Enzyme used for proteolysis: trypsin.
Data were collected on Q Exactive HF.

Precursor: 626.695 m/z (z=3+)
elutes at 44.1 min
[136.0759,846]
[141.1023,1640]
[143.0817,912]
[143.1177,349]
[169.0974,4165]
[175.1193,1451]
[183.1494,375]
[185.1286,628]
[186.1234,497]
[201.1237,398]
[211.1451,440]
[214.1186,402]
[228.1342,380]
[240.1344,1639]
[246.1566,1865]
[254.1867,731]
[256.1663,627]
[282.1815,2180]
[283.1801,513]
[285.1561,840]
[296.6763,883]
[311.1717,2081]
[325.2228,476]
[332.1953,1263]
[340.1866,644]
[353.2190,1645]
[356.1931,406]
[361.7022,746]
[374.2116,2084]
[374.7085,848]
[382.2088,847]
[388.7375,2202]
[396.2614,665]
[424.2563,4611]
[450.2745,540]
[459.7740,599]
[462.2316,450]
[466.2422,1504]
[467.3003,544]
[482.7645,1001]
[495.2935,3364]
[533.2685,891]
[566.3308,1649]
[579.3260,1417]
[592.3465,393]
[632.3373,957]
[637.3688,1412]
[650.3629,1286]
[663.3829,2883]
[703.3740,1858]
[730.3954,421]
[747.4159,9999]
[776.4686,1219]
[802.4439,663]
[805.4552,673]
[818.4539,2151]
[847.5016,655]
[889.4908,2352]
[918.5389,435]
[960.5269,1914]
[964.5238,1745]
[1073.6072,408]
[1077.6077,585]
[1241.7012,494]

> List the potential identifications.
AAPAIAAAPALAYGARAIAAP [secure, 99%]

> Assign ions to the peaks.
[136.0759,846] immonium Y
[141.1023,1640] unknown
[143.0817,912] b(2)
[143.1177,349] unknown
[169.0974,4165] y(2)-H2O
[175.1193,1451] unknown
[183.1494,375] unknown
[185.1286,628] unknown
[186.1234,497] unknown
[201.1237,398] unknown
[211.1451,440] unknown
[214.1186,402] int. AAA
[228.1342,380] unknown
[240.1344,1639] b(3)
[246.1566,1865] unknown
[254.1867,731] unknown
[256.1663,627] int. AIA
[282.1815,2180] int. PAI
[283.1801,513] unknown
[285.1561,840] unknown
[296.6763,883] unknown
[311.1717,2081] b(4)
[325.2228,476] unknown
[332.1953,1263] unknown
[340.1866,644] unknown
[353.2190,1645] y(4)-H2O
[356.1931,406] unknown
[361.7022,746] unknown
[374.2116,2084] unknown
[374.7085,848] unknown
[382.2088,847] unknown
[388.7375,2202] unknown
[396.2614,665] a(5)
[424.2563,4611] b(5)
[450.2745,540] unknown
[459.7740,599] unknown
[462.2316,450] unknown
[466.2422,1504] unknown
[467.3003,544] a(6)
[482.7645,1001] unknown
[495.2935,3364] b(6)
[533.2685,891] unknown
[566.3308,1649] b(7)
[579.3260,1417] unknown
[592.3465,393] unknown
[632.3373,957] unknown
[637.3688,1412] b(8)
[650.3629,1286] unknown
[663.3829,2883] unknown
[703.3740,1858] unknown
[730.3954,421] unknown
[747.4159,9999] unknown
[776.4686,1219] unknown
[802.4439,663] unknown
[805.4552,673] b(10)
[818.4539,2151] unknown
[847.5016,655] unknown
[889.4908,2352] y(9)
[918.5389,435] b(11)
[960.5269,1914] y(10)
[964.5238,1745] unknown
[1073.6072,408] y(11)
[1077.6077,585] unknown
[1241.7012,494] y(13)

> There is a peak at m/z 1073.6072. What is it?
mz=1073.6072; ion=y(11); description=the last 11 residues (LAYGARAIAAP), charge 1+

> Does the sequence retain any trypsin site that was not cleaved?
The missed-cleavage count is 1, with no cut after R16.

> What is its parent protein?
Cuticle protein 21.3 (P82167, Locusta migratoria), residues 98 to 118.